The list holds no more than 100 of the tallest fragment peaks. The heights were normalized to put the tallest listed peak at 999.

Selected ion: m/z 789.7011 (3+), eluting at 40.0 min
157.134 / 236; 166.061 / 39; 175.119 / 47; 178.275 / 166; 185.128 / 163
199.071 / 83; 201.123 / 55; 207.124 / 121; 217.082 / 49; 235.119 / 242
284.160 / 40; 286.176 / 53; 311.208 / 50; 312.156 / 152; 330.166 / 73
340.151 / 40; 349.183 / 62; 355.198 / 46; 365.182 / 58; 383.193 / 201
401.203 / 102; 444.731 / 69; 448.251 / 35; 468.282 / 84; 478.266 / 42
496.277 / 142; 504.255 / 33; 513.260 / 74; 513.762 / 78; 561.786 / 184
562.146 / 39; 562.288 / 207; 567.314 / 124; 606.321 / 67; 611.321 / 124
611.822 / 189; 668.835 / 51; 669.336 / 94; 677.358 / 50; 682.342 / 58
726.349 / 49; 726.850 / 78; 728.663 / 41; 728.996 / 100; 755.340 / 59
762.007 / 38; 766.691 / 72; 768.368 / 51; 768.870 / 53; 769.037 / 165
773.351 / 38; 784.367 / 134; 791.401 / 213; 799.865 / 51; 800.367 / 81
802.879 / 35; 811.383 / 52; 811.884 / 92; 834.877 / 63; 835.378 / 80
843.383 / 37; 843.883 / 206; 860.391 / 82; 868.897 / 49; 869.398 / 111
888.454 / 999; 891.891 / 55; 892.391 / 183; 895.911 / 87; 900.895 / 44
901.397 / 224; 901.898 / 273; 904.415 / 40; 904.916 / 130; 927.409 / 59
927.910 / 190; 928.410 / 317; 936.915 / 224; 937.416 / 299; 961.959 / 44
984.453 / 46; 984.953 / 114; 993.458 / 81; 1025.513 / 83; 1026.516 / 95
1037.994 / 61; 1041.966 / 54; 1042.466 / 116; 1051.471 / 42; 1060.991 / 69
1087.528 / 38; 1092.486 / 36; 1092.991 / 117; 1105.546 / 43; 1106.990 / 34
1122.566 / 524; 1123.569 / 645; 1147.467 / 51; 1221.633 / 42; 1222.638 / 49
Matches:
* ALTD[-18.0106]LADSM[+15.9949]DDVPHPNASAVSSR - uncertain, 60%
* ALTDLAD[-18.0106]SM[+15.9949]DDVPHPNASAVSSR - outside chance, 15%
* ALT[-18.0106]DLADSM[+15.9949]DDVPHPNASAVSSR - outside chance, 10%
From protein: DNA replication licensing factor MCM3 (MCM3, P24279)
Annotated peaks for the first candidate:
- 157.134: a2
- 175.119: y1
- 185.128: b2
- 199.071: TD[-18.0106] internal
- 207.124: PH-28 internal
- 235.119: PH internal
- 286.176: b3
- 312.156: LTD[-18.0106] internal
- 349.183: y3
- 355.198: a4
- 365.182: b4-18
- 383.193: b4
- 444.731: y9^2
- 448.251: y4
- 468.282: a5
- 478.266: b5-18
- 496.277: b5
- 504.255: y10-18^2
- 513.260: y10^2
- 513.762: y10^2 iso1
- 561.786: y11^2
- 562.288: y11^2 iso1
- 567.314: b6
- 606.321: y6
- 611.321: y12^2
- 668.835: y13^2
- 677.358: y7
- 682.342: b7
- 726.349: y14^2
- 726.850: y14^2 iso1
- 768.368: precursor-64^3
- 791.401: y8
- 799.865: y15^2
- 800.367: y15^2 iso1
- 811.383: y16-64^2
- 811.884: y16-64^2 iso1
- 843.383: y16^2
- 868.897: y17-64^2
- 888.454: y9
- 891.891: y17-18^2
- 900.895: y17^2
- 927.409: y18-18^2
- 1025.513: y10
- 1026.516: y10 iso1
- 1105.546: y11-17
- 1122.566: y11
- 1123.569: y11 iso1
- 1221.633: y12
- 1222.638: y12 iso1

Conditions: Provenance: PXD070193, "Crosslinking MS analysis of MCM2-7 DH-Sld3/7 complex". The sample analysed here came from Saccharomyces cerevisiae. Experimental condition: run type: fraction series; material: purified MCM2-7 double hexamer-Sld3/Sld7 protein complex; treatment: BS3 crosslinking; dose: 5 mM BS3; extract: tryptic peptides, size exclusion enriched crosslinked peptides; fraction: SEC fraction 8. The proteins had been digested by trypsin. For these measurements the instrument was Orbitrap Fusion Lumos.